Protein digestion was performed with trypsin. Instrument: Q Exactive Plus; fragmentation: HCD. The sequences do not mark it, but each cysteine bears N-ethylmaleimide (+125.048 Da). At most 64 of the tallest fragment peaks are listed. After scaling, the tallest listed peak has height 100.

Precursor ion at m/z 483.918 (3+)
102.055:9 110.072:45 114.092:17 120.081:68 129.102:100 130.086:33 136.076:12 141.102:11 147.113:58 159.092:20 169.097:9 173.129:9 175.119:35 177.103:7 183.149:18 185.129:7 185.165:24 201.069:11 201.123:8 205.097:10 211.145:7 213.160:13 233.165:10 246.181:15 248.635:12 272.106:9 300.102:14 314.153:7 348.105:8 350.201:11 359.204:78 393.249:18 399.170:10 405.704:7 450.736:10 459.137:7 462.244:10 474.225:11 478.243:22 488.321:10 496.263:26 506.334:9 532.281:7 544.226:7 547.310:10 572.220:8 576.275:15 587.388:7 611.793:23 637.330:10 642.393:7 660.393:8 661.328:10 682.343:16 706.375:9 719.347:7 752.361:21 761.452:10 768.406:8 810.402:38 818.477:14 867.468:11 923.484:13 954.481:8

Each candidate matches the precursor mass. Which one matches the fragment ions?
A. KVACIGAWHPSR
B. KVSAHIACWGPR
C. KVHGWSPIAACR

(A)

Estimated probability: 99%
Peaks accounted for: H immonium 110.072; b3-H2O 2+ 141.102; W immonium 159.092; y1 175.119; b2-NH3 211.145; y4 2+ 248.635; y3 359.204; internal VAC 399.170; y7 2+ 405.704; y8 2+ 462.244; prec-NH3 3+ 478.243; y4 496.263; y9 2+ 576.275; y10 2+ 611.793; y11 2+ 661.328; y5 682.343; b7 768.406; y7 810.402; y8 923.484; b8 954.481